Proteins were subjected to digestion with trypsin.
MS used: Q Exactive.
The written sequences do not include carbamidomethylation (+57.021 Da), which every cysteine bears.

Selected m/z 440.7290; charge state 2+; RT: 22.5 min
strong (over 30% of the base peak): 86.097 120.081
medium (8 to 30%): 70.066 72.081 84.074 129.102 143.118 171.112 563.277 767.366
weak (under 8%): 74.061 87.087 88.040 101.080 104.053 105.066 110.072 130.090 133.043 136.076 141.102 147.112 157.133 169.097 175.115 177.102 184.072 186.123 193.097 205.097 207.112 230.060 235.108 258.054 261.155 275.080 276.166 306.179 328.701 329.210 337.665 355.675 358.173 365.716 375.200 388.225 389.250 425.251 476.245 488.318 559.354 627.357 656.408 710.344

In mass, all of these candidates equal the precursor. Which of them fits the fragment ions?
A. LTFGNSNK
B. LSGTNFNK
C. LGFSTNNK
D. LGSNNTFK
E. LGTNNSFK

Chosen: C (LGFSTNNK). How many b and y ions does each candidate match? 3 for A, 3 for B, 9 for C, 5 for D and 5 for E.

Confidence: almost certain, 99%
Assigned peaks: y1 at 147.11 | y2 at 261.16 | y3 at 375.20 | y4 at 476.25 | y5 at 563.28 | y6 at 710.34 | y6^2 at 355.68 | y7 at 767.37 | b2 at 171.11 | y1-H2O at 129.10 | y3-NH3 at 358.17 | a2 at 143.12 | int. GF-CO at 177.10 | int. GF at 205.10 | int. FS-CO at 207.11 | int. FS at 235.11 | T immonium at 74.06 | L/I immonium at 86.10 | F immonium at 120.08